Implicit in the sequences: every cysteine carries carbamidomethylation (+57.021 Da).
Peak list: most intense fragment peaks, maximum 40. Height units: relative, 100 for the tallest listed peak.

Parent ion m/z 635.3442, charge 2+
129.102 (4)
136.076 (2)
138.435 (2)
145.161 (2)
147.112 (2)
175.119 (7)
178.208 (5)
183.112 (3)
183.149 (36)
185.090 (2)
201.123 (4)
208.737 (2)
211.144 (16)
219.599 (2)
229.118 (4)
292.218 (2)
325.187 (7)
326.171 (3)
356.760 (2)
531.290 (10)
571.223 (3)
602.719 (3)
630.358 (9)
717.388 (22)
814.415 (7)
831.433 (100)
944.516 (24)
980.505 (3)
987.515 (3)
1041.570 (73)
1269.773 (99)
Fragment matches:
175.119 y1
183.149 internal-PI-CO
201.123 a2
211.144 internal-PI
229.118 b2
325.187 internal-PIN
326.171 b3
531.290 y4
630.358 y5
717.388 y6
831.433 y7
944.516 y8
1041.570 y9
Hits:
  LDPINSVNIER	secure, 99%
Modifications: none; Theoretical neutral mass: 1268.6725 Da; Precursor error: +1.1 ppm; Share of listed intensity explained: 68%; Bonds covered: 7 of 10; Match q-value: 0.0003; Residues whose order the peaks leave open: L1-D2, N8-E10

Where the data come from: Species in the dataset: Spodoptera frugiperda and Trichoplusia ni. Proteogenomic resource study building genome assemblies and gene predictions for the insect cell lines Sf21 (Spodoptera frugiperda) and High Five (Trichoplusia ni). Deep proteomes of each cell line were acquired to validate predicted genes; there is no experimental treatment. Experimental condition: strain: High Five; material: cells; extract: tryptic peptides, high pH reversed-phase prefractionated; method: MaxQuant Andromeda peak list, HCD FTMS. Digestion protease: trypsin. Charge deconvolution was applied to those fragments whose charge was readable.